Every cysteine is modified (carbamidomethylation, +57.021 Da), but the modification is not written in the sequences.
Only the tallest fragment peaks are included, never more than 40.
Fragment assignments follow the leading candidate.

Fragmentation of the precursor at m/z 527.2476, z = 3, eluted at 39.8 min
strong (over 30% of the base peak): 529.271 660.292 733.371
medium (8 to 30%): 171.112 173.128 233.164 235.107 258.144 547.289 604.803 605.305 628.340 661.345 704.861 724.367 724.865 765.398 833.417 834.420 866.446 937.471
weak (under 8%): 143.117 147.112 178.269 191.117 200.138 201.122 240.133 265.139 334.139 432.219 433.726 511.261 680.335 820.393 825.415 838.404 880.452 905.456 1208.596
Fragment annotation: {"a2": 233.16, "y10^2": 660.29}
ID: FICEQDHQSFLR - 0.60
Observed mass: 1578.721 Da
Further peaks fit a co-eluting peptide: IGSLDNITHVPGGGNK (3+), giving y1 147.11, b2 171.11, b3 258.14, y5 432.22, y6 529.27, y7 628.34, y8 765.40, y9 866.45, y12 1208.60

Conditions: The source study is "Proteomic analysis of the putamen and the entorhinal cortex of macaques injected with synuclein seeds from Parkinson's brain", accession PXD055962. Experimental condition: organism: Papio (baboon). Proteolytic enzyme: trypsin. Instrument: Orbitrap Fusion Lumos (fragmentation by HCD).